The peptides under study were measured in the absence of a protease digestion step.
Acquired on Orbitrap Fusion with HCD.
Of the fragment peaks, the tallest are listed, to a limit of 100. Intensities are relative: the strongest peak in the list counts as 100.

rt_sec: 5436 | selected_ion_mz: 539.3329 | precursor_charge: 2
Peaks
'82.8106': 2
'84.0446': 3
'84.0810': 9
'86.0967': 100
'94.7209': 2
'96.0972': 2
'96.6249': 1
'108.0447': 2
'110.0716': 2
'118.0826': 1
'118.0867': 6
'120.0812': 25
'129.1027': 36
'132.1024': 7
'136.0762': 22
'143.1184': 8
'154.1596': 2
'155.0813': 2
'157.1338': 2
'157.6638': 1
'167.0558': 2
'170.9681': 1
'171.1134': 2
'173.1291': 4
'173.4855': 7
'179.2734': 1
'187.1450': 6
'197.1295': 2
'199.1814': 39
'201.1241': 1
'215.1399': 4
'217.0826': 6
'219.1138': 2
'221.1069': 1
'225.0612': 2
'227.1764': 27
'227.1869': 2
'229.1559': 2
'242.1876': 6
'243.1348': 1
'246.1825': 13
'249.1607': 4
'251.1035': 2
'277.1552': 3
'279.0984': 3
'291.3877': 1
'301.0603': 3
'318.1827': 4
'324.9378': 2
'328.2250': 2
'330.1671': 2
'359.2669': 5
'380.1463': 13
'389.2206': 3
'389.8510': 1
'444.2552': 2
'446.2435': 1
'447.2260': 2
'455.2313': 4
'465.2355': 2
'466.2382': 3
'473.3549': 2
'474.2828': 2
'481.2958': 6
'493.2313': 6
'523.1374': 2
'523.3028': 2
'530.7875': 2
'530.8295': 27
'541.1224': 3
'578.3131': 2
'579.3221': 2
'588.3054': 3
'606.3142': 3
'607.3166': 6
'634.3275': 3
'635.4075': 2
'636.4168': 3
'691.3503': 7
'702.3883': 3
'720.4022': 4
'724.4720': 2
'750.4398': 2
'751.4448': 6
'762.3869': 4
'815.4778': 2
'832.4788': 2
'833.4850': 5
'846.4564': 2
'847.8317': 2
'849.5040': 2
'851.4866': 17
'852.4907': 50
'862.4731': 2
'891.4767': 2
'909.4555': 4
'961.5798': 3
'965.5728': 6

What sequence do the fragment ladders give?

Precursor m/z = 539.3329, charge = 2+, neutral mass = 1076.651 Da.

y ladder from the C-terminus, baseline water + proton = 19.018:
y1 118.0867: +99.0689 = V
y2 246.1825: +128.0958 = K
y3 359.2669: +113.0844 = L/I
y5 635.4075: +276.1406 = a gap that could be L/I + Y
y6 750.4398: +115.0323 = D
y7 851.4866: +101.0468 = T
Taking the last y ion from MH+ leaves 226.17 = a gap consistent with L/I + L/I

b ions in order from the N-terminus, measured from a proton (1.007):
b2 227.1764: +226.1691 = a gap consistent with L/I + L/I
b3 328.2250: +101.0486 = T
b5 606.3142: +278.0892 = a gap that could be D + Y, or F + M, or M + M(+15.99)
b7 832.4788: +226.1646 = a gap consistent with L/I + L/I
Beyond the last b ion, up to the whole peptide (MH+, less water): 227.17 = a gap that could be K + V

Joining the ladders at b 606.3142 and y 635.4075: 163.06 = Y
Joining the ladders at b 606.3142 and y 359.2669: 113.08 = L/I

Sequence with mass gaps: [226.1691]TDYLLKV. Leu and Ile weigh the same, so both are written L.

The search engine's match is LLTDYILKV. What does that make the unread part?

226.1691 Da is LL, whose residues add up to 226.168.
Peptide mass: 1076.648 Da (calculated).

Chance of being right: 99%
Assignments:
imm. K-NH3: 84.0810
imm. L/I: 86.0967
y(1): 118.0867
imm. Y: 136.0762
int LT-CO: 187.1450
int LT-H2O: 197.1295
a(2): 199.1814
int LT: 215.1399
int TD: 217.0826
b(2): 227.1764
y(2)-NH3: 229.1559
int LK: 242.1876
y(2): 246.1825
int YI-CO: 249.1607
int DY-CO: 251.1035
int YI: 277.1552
int DY: 279.0984
b(3): 328.2250
int LTD: 330.1671
y(3): 359.2669
int TDY: 380.1463
y(8)-NH3++: 474.2828
int LTDY: 493.2313
b(5)-H2O: 588.3054
b(5): 606.3142
y(5): 635.4075
y(6): 750.4398
b(7): 832.4788
y(7)-H2O: 833.4850
y(7): 851.4866